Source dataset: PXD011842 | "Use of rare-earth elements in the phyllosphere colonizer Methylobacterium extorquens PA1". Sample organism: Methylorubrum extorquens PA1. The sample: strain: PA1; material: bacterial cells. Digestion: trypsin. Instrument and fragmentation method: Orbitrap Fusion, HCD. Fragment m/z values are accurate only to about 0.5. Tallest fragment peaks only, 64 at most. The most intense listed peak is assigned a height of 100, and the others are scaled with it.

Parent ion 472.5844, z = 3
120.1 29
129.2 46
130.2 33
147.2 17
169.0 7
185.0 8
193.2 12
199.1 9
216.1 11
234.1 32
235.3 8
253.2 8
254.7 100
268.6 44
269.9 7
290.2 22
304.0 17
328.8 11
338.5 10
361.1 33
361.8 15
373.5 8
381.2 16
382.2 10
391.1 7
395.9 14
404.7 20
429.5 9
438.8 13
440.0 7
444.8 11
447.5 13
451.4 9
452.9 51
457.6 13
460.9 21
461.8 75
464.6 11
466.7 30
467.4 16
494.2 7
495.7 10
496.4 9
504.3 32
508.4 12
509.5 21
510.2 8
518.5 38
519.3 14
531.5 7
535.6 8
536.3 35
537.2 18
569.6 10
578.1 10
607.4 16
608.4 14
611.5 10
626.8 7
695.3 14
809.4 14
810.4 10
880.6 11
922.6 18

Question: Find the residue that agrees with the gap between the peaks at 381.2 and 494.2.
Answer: That is a gap of 113.0, so it matches leucine or isoleucine (L/I) (residue mass 113.1).

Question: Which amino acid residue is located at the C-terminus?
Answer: K, lysine.

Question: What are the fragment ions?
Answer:
  120.1 F immonium
  129.2 y1-H2O
  147.2 y1
  234.1 y2
  253.2 b2-NH3
  268.6 b4++
  361.1 b6++
  381.2 y3
  395.9 b7-H2O++
  404.7 b7++
  452.9 b8-H2O++
  461.8 b8++
  466.7 precursor-H2O+++
  494.2 y4
  509.5 y9++ or b9-H2O++
  518.5 b9++
  536.3 b4
  607.4 b5
  608.4 y5
  695.3 y6
  809.4 y7
  880.6 y8
  922.6 b8

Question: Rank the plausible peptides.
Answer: LREHANSNLFSK
Certainty: 99%

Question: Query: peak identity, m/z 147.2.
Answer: The peak at m/z 147.2 is y1: the last residue (K), charge 1+.